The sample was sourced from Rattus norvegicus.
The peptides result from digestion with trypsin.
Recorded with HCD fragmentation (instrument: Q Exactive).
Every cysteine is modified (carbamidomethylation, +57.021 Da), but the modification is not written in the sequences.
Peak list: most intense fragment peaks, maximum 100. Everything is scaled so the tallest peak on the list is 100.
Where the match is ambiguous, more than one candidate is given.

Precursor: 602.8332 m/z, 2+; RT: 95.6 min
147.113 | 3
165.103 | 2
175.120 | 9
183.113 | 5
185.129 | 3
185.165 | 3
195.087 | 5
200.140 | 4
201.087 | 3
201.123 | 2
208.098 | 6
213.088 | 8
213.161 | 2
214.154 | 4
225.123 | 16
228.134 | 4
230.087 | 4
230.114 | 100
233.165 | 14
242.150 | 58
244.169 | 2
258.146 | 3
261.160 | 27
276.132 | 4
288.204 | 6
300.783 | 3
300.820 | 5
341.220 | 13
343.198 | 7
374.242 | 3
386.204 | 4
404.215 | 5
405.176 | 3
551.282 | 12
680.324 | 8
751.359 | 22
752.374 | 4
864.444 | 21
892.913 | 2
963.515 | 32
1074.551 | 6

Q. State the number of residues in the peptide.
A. It contains 10 residues.

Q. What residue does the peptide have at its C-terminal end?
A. Lysine, written K.

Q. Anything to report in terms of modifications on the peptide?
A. No modifications to list.

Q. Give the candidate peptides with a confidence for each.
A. LQVLAEFQEK
Estimated probability: 99%

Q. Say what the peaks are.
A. 147.113 [y1], 185.129 [int LA], 185.165 [int VL-CO], 200.140 [int QV-CO], 201.087 [int AE], 213.161 [int VL], 214.154 [a2], 225.123 [b2-NH3], 228.134 [int QV], 242.150 [b2], 258.146 [y2-H2O], 276.132 [int FQ], 341.220 [b3], 386.204 [y3-H2O], 404.215 [y3], 405.176 [int EFQ], 551.282 [y4], 680.324 [y5], 751.359 [y6], 864.444 [y7], 963.515 [y8], 1074.551 [y9-NH3]

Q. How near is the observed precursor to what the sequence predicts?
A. The m/z calculates to 602.8322, so the error is +1.6 ppm.

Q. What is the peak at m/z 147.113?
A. m/z 147.113 is identified as y1, representing the last residue (K), charge 1+.

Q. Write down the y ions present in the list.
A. y1, y3, y4, y5, y6, y7 and y8.